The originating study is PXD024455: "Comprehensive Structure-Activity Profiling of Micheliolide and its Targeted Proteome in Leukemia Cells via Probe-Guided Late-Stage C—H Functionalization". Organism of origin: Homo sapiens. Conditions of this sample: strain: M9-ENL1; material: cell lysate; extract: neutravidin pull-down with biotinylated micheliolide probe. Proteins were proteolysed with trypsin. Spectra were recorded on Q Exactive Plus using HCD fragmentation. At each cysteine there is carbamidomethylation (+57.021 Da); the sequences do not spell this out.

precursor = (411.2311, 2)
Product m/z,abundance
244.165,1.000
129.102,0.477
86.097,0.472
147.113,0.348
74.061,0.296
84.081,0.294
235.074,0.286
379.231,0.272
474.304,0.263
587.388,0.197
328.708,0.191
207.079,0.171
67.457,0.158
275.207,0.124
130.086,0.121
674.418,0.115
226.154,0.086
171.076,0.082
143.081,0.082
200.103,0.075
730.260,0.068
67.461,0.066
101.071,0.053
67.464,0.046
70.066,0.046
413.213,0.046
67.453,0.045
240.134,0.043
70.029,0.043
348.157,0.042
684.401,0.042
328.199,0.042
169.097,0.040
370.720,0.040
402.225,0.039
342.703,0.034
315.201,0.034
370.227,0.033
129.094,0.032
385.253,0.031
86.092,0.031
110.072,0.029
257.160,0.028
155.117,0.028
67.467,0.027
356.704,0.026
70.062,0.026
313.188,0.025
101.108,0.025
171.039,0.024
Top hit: M[Oxidation]SLAQKK [0.99]
PTMs: oxidation on M1
Molecular formula: C34H64N10O11S
Precursor error: -0.0 ppm
Matched intensity: 59%
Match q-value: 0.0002
Source protein: Large ribosomal subunit protein uL18 (RPL5, P46777)
Species: Homo sapiens
Observed mass: 820.448 Da
Order not fixed by the main ion series: A4-Q5
Interpreted peaks: 84.08 [immonium K-NH3], 86.10 [immonium L/I], 101.07 [immonium Q], 101.11 [immonium K], 129.10 [y1-H2O], 130.09 [y1-NH3], 147.11 [y1], 171.08 [b2-CH4SO], 207.08 [a2], 235.07 [b2], 275.21 [y2], 313.19 [int. LAQ], 328.20 [int. AQK], 328.71 [y6-H2O++], 348.16 [b3], 379.23 [p-CH4SO++], 385.25 [y3-H2O], 402.23 [p-H2O++], 474.30 [y4], 587.39 [y5], 674.42 [y6]